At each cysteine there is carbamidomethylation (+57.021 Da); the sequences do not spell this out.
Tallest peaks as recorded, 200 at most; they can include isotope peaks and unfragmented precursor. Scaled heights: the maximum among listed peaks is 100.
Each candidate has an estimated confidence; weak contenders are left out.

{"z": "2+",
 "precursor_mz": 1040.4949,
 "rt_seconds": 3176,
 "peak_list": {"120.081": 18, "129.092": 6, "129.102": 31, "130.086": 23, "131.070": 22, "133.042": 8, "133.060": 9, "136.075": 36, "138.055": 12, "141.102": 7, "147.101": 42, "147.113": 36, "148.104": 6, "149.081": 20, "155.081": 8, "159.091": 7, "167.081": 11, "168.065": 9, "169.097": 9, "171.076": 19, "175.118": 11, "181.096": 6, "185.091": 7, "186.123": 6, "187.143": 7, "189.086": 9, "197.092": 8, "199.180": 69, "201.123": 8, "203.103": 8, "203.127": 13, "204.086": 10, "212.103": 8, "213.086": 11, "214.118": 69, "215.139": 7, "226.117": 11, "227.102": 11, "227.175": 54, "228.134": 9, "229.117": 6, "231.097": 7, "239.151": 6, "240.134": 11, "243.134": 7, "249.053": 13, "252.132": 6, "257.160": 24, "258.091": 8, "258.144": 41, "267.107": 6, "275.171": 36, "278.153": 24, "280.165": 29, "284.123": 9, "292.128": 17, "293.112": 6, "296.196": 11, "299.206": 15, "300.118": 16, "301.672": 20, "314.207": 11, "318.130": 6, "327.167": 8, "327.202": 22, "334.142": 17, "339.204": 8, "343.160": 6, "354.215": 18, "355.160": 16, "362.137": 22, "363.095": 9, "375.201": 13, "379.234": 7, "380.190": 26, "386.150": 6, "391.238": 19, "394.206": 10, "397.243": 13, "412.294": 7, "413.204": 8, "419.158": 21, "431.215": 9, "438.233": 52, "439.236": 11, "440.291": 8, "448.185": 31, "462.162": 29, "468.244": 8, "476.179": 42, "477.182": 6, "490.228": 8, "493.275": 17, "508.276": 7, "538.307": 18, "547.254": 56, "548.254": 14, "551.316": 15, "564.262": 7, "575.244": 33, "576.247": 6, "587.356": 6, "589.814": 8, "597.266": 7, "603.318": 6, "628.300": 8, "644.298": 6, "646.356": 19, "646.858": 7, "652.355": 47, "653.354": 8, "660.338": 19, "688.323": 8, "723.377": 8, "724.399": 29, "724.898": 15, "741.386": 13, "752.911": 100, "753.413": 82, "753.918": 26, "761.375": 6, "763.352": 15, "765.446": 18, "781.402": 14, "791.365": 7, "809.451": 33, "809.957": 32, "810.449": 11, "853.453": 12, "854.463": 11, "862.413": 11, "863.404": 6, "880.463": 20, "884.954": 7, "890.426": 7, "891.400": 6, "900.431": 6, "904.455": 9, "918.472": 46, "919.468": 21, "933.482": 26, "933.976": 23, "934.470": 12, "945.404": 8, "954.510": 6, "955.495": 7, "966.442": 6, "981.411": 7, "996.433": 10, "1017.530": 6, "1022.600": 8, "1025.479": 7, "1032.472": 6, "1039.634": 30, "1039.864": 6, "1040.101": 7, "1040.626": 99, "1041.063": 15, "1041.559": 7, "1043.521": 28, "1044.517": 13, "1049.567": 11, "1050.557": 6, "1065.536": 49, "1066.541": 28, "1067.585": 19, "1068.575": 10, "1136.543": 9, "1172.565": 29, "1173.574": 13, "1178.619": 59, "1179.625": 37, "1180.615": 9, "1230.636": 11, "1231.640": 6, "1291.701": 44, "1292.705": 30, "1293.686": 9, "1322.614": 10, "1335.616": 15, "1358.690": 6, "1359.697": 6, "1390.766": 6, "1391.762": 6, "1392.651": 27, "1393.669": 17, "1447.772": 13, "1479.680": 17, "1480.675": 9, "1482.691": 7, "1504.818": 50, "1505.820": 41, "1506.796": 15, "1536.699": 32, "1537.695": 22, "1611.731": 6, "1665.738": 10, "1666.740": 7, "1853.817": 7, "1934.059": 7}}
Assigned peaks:
y1+	147.113
y2+	278.153
y3+	391.238
y4+	538.307
y5+	652.355
y7+	880.463
y8+	1043.521
y9+	1172.565
y10+	1335.616
y11+	1392.651
y12+	1479.680
y13+	1536.699
y14+	1665.738
y16+	1853.817
b2+	227.175
b3+	314.207
y1-H2O+	129.102
y1-NH3+	130.086
y11-NH3++	688.323
b3-H2O+	296.196
b4-H2O+	397.243
b9-H2O+	890.426
a2+	199.180
int STE-H2O	300.118
int STE	318.130
int DIN	343.160
int INF	375.201
int LSTE	431.215
int DINF	490.228
immonium F	120.081
immonium Y	136.075
y5+ M+1	653.354
y8+ M+1	1044.517
y9+ M+1	1173.574
y12+ M+1	1480.675
y13+ M+1	1537.695
y14+ M+1	1666.740
First choice: LLSTEGSGYEYDINFLMK (highly likely)
Modified residues: none
Calculated mass: 2078.9871 Da
Precursor error: -5.7 ppm
Matched intensity: 22%
Bond coverage: 15 of 17
Organism: Mus musculus
Neutral mass: 2078.975 Da
Peptide ends: one end was not made by the enzyme

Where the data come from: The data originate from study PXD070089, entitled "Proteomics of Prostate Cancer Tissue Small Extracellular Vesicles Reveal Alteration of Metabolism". The sample under study is from Mus musculus. The study compares the proteome of small extracellular vesicles isolated from orthotopic prostate tumours in nude mice with those from normal prostate tissue, to find metabolic changes linked to prostate cancer. Tumours came from implanted luciferase-labelled prostate cancer cells, and tissues were harvested after four weeks. The sample: material: prostate tissue small extracellular vesicles; extract: ultracentrifugation with iodixanol density cushion. The proteins underwent trypsin digestion. Acquired on Q Exactive HF with HCD.